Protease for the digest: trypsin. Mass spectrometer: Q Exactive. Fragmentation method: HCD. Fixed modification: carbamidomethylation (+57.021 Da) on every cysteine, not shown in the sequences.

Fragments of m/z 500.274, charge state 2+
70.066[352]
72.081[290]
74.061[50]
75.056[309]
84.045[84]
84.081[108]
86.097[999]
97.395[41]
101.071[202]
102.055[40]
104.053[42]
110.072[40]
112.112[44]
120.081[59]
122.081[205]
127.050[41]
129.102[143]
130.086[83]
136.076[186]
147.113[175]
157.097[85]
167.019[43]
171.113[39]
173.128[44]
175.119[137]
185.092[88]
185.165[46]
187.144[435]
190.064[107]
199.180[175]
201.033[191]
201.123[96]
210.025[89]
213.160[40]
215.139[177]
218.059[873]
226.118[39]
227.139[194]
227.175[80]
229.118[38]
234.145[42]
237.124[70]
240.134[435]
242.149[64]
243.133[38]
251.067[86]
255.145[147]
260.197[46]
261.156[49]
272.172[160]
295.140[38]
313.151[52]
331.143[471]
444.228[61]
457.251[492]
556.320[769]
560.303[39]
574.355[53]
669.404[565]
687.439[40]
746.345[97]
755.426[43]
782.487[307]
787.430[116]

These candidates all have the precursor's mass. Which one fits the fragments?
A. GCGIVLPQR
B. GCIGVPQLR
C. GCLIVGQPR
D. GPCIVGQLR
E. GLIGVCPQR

Select C (GCLIVGQPR).

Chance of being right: 99%
Explained peaks:
| m/z | ion |
|---|---|
| 70.066 | imm(P) |
| 72.081 | imm(V) |
| 84.045 | imm(Q-NH3) |
| 86.097 | imm(L/I) |
| 101.071 | imm(Q) |
| 129.102 | internal-VG-CO |
| 157.097 | internal-VG |
| 175.119 | y1 |
| 185.165 | internal-IV-CO |
| 190.064 | a2 |
| 199.180 | internal-LI-CO |
| 213.160 | internal-IV |
| 218.059 | b2 |
| 226.118 | internal-QP |
| 227.175 | internal-LI |
| 255.145 | y2-NH3 |
| 272.172 | y2 |
| 331.143 | b3 |
| 444.228 | b4 |
| 457.251 | y4 |
| 556.320 | y5 |
| 669.404 | y6 |
| 782.487 | y7 |